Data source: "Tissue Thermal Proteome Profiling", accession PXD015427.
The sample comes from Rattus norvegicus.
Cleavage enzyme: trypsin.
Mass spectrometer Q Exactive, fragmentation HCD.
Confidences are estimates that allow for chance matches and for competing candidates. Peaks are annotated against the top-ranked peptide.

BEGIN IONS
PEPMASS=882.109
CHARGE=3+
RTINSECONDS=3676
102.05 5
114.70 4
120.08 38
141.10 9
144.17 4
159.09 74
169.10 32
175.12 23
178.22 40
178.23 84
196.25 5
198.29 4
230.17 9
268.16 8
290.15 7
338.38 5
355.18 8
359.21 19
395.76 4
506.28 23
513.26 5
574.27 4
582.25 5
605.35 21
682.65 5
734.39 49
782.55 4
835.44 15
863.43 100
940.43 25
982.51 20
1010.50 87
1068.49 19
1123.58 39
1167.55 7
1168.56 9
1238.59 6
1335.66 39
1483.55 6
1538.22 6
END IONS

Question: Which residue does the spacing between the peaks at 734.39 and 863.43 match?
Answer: The residue mass of glutamate (E) is 129.04, which matches the gap of 129.04.

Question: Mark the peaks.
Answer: 175.12 y1 +R, 290.15 y2 +D, 582.25 y4 +YE, 940.43 y8, 1068.49 y9 +Q, 1167.55 y10 +V, 1238.59 y11 +A, 1335.66 y12 +P, 359.21 b1 +[TMT6plex]-E, 506.28 b2 +F, 605.35 b3 +V, 734.39 b4 +E, 863.43 b5 +E, 1010.50 b6 +F, 1123.58 b7 +I, 835.44 a5, 982.51 a6, 141.10 internal PA-CO, 169.10 internal PA, 268.16 internal PAV, 355.18 internal WPA, 102.05 imm(E), 120.08 imm(F), 159.09 imm(W), 230.17 whole tag, 1168.56 y10+i

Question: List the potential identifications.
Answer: [TMT6plex]-EFVEEFIWPAVQSSALYEDR, probability 99%